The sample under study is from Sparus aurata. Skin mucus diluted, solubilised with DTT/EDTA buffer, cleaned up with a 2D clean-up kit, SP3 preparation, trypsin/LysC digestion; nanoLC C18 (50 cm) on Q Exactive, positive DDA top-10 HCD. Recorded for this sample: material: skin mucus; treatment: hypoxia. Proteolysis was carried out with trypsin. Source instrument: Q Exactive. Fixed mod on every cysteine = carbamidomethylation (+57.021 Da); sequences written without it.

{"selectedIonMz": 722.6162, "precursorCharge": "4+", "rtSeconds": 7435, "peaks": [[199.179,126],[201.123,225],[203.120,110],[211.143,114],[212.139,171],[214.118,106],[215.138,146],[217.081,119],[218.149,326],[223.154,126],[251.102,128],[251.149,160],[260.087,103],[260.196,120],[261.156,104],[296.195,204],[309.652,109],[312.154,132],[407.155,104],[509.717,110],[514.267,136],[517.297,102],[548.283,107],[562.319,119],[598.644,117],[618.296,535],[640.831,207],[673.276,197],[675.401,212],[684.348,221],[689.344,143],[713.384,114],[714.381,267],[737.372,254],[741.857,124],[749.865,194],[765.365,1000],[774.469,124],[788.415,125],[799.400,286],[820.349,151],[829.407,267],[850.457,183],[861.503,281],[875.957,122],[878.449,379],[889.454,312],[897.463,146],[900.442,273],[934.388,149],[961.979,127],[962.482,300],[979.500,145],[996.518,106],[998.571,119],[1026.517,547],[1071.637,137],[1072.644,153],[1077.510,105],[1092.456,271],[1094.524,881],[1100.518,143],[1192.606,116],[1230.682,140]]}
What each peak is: 218.15 y2 +AK; 517.30 y5 +VAE; 689.34 y7 +GD; 788.42 y8 +V; 889.45 y9 +T; 1026.52 y10 +H; 640.83 y12^2+ +PR[+0.9840]; 684.35 y13^2+ +S; 749.87 y14^2+ +M; 799.40 y15^2+ +V; 897.46 y17^2+ +PV; 598.64 y17^3+; 618.30 b5; 309.65 b5^2+; 765.37 b6 +F; 878.45 b7 +I; 979.50 b8 +T; 1094.52 b9 +D; 201.12 y2-NH3; 737.37 a6; 850.46 a7; 215.14 int. IT; 217.08 int. TD; 296.20 int. PVV; 312.15 int. DPV; 514.27 int. PVVMS
Leading candidate: RFEQGFITDPVVMSPR[+0.9840]HTVGDVAEAK
Est. probability: 90%
Error: +0.8 ppm | Intensity explained: 55% | Backbone bonds with an ion: 15 of 25 | Protein: Inosine-5'-monophosphate dehydrogenase (IMPDH, A0A671VQF1) | Residues: 207-232 | Measured neutral mass: 2886.436 Da